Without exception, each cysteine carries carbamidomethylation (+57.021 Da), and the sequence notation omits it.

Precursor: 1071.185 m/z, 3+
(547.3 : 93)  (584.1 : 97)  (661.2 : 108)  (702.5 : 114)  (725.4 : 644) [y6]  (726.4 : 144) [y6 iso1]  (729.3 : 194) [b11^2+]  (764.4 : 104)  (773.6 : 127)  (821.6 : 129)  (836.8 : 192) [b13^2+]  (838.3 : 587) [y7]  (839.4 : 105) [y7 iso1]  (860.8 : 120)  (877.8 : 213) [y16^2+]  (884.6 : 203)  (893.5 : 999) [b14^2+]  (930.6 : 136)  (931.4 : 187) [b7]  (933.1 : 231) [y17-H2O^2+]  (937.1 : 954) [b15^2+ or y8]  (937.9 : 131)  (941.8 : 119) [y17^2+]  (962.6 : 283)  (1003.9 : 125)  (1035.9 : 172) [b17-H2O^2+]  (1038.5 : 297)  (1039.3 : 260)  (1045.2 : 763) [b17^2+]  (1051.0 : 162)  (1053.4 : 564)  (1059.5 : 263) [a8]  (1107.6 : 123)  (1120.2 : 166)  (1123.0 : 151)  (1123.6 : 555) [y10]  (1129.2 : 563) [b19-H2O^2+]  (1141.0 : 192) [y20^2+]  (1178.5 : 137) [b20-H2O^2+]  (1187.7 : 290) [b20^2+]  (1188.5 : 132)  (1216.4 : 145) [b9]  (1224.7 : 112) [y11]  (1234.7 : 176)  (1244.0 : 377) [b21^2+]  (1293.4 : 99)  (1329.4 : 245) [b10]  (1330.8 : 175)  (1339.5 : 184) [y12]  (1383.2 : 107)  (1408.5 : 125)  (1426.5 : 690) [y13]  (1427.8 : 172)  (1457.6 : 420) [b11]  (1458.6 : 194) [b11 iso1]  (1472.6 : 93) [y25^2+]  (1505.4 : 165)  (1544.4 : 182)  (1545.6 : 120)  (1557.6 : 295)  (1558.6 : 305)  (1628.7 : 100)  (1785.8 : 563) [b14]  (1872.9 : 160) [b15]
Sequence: (+26.02)-QLYEEEIRELQSQISDTSVVLSM(+15.99)DNSR
Confidence in the match: likely
Measured neutral mass: 3210.533 Da

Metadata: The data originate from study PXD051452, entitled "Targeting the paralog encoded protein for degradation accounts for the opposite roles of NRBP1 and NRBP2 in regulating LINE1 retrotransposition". Species of origin: Homo sapiens. Recorded for this sample: strain: MCF-7; material: cells; extract: immunoprecipitate, in-gel trypsin digest. Peptides were generated by digestion with trypsin. Fragment m/z values are accurate only to about 0.5.